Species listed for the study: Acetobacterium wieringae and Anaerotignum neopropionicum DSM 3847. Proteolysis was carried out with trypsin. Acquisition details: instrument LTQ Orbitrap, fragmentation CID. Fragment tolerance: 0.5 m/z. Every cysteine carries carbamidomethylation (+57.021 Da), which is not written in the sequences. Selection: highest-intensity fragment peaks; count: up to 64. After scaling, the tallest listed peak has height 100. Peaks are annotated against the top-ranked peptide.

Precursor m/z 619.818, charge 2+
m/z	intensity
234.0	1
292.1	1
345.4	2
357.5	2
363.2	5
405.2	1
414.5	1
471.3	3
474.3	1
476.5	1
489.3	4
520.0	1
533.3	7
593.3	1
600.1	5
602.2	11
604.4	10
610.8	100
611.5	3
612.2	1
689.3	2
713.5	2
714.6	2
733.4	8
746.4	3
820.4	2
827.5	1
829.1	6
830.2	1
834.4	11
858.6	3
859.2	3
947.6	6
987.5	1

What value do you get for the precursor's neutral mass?
1237.621 Da = 2 × (m/z − 1.00728).

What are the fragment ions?
363.2 -> y3 +ESK, 533.3 -> y5 +GI, 604.4 -> y6 +A, 733.4 -> y7 +E, 834.4 -> y8 +T, 947.6 -> y9 +L, 292.1 -> b2 +QY, 489.3 -> b4-NH3, 689.3 -> b6-NH3, 746.4 -> b7-NH3, 858.6 -> b8-H2O, 987.5 -> b9-H2O, 610.8 -> parent-H2O(2+)

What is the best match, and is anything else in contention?
1. QYLTEAGIESK	99%